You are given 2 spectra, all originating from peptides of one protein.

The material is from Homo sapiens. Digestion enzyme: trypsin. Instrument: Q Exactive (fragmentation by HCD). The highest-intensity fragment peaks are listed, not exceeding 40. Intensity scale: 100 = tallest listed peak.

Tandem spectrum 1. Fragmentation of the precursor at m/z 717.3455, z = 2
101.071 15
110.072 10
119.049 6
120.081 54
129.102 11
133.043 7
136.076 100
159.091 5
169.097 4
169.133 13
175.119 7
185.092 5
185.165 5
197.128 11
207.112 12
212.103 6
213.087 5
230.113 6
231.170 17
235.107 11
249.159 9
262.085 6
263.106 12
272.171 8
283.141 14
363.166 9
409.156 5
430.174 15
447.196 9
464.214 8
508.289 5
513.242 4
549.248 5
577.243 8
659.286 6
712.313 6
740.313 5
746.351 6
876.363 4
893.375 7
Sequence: YAQTPANM(+15.99)FYIV (fairly high, 95%)
Peak assignments:
m/z 101.071: immonium Q
m/z 120.081: immonium F
m/z 136.076: immonium Y
m/z 169.097: internal PA
m/z 207.112: a2
m/z 212.103: internal QT-H2O
m/z 230.113: internal QT
m/z 231.170: y2
m/z 235.107: b2
m/z 262.085: internal NM(+15.99)
m/z 283.141: internal PAN
m/z 363.166: b3
m/z 409.156: internal NM(+15.99)F
m/z 430.174: internal PANM(+15.99)
m/z 464.214: b4
m/z 577.243: internal PANM(+15.99)F
m/z 746.351: b7
m/z 876.363: b8-NH3
m/z 893.375: b8

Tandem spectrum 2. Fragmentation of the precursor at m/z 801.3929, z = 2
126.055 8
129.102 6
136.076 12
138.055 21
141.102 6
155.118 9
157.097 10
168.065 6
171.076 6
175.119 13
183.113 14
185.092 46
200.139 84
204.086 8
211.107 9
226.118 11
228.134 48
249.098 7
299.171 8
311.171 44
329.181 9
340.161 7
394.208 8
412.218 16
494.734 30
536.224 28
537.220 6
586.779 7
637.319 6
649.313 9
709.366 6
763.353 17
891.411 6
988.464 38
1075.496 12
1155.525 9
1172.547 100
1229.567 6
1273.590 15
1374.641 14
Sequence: NLTTPSPQNISNC(+57.02)R (high, 99%)
Peak assignments:
m/z 157.097: internal PS-CO
m/z 175.119: y1
m/z 185.092: internal PS
m/z 200.139: a2
m/z 211.107: b2-NH3
m/z 226.118: internal PQ
m/z 228.134: b2
m/z 311.171: b3-H2O
m/z 329.181: b3
m/z 340.161: internal PQN
m/z 412.218: b4-H2O
m/z 494.734: y8^2
m/z 536.224: y4
m/z 586.779: y10^2
m/z 649.313: y5
m/z 763.353: y6
m/z 891.411: y7
m/z 988.464: y8
m/z 1075.496: y9
m/z 1155.525: y10-NH3
m/z 1172.547: y10
m/z 1273.590: y11
m/z 1374.641: y12

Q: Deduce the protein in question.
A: Non-secretory ribonuclease (RNASE2, P10153).

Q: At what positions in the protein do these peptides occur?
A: NLTTPSPQNISNCR (111-124), YAQTPANMFYIV (125-136).

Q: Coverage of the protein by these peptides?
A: That is 26 of 161 residues, so 16%.